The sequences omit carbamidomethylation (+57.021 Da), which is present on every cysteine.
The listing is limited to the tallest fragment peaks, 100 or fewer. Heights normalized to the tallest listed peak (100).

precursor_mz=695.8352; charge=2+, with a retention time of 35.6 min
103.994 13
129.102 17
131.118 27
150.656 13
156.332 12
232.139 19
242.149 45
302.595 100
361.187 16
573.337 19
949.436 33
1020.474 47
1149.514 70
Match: IQEACTDVLEGR (99%)
Mods: only the fixed ones
Calculated mass: 1389.6558 Da
Backbone bonds with an ion: 5 of 11
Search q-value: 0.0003
Protein match: Enoyl reductase (ER) domain-containing protein (ASPBRDRAFT_28578, A0A1L9UNP7)
Protein positions: 313-324
Observed mass: 1389.656 Da
Order not shown by the fragments: I1-Q2, C5-D7, V8-E10, G11-R12
Peaks accounted for: {"y10": 1149.514, "y9": 1020.474, "b2": 242.149, "y8": 949.436, "y5": 573.337, "y2": 232.139}

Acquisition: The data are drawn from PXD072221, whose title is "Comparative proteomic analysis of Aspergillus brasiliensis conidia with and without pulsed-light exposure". Sample from Aspergillus brasiliensis CBS 101740. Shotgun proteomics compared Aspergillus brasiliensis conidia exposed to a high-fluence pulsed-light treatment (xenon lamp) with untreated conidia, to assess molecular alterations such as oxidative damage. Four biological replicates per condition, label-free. Recorded for this sample: strain: CBS 101740; material: conidia; treatment: untreated control; dose: 0 J/cm2. Proteolysis: trypsin. What were the spectra measured on? Q Exactive HF.